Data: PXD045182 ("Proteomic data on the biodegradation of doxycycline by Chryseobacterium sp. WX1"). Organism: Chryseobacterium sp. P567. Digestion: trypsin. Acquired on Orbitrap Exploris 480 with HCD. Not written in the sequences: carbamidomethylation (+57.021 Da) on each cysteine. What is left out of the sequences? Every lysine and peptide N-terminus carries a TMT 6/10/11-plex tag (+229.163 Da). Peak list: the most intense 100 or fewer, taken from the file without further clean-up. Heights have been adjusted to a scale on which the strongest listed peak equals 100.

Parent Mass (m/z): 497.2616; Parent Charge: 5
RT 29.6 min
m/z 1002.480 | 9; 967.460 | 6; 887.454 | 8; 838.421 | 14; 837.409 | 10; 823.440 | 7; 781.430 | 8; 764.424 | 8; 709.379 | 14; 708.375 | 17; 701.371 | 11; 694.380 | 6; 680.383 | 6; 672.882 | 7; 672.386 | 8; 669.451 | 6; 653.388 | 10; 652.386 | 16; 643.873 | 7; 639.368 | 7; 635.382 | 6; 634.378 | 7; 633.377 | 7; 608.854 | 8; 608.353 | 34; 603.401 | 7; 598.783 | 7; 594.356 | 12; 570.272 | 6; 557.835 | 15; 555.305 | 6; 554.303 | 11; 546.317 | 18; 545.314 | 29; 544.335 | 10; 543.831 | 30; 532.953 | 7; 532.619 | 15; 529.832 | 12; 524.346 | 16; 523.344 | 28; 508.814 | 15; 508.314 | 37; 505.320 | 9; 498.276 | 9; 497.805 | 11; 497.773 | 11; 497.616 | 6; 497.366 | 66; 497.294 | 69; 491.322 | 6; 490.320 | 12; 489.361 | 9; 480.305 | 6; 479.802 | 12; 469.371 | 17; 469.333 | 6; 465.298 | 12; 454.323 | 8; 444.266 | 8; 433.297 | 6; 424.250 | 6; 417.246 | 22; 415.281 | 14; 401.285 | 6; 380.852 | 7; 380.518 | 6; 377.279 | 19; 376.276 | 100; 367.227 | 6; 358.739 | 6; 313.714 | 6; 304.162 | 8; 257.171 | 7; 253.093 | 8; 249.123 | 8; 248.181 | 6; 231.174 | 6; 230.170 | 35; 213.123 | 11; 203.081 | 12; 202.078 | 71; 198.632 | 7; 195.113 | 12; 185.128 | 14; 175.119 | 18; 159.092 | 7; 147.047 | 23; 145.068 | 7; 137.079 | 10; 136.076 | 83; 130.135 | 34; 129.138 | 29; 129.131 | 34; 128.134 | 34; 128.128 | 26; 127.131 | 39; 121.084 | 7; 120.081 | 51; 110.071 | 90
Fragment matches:
| m/z | ion |
|---|---|
| 175.119 | y1 +R |
| 304.162 | y2 +E |
| 417.246 | y3 +I |
| 554.303 | y4 +H |
| 701.371 | y5 +F |
| 887.454 | y6 +W |
| 1002.480 | y7 +D |
| 570.272 | y8 2+ +H |
| 380.518 | y8 3+ |
| 598.783 | y9 2+ +G |
| 358.739 | b2 2+ +EK |
| 415.281 | b3 2+ +L |
| 479.802 | b4 2+ +E |
| 508.314 | b5 2+ +G |
| 543.831 | b6 2+ +A |
| 608.353 | b7 2+ +E |
| 643.873 | b8 2+ +A |
| 672.386 | b9 2+ +G |
| 532.619 | b11 3+ +HD |
| 110.071 | imm. H |
| 120.081 | imm. F |
| 159.092 | imm. W |
| 230.170 | whole tag |
| 127.131 | tag reporter |
| 128.128 | tag reporter |
| 128.134 | tag reporter |
| 129.131 | tag reporter |
| 129.138 | tag reporter |
| 130.135 | tag reporter |
| 121.084 | imm. F 13C |
| 231.174 | whole tag 13C |
| 380.852 | y8 3+ 13C |
| 480.305 | b4 2+ 13C |
| 508.814 | b5 2+ 13C |
| 532.953 | b11 3+ 13C |
| 544.335 | b6 2+ 13C |
| 555.305 | y4 13C |
| 608.854 | b7 2+ 13C |
| 672.882 | b9 2+ 13C |
Interpretation: EKLEGAEAGHDWFHIER
P(correct): 99%
Other possibilities: none close
Elemental formula: C106[13C]8H170N28[15N]2O32
Error: -3.6 ppm
Share of listed intensity explained: 43%
Observed mass: 2481.272 Da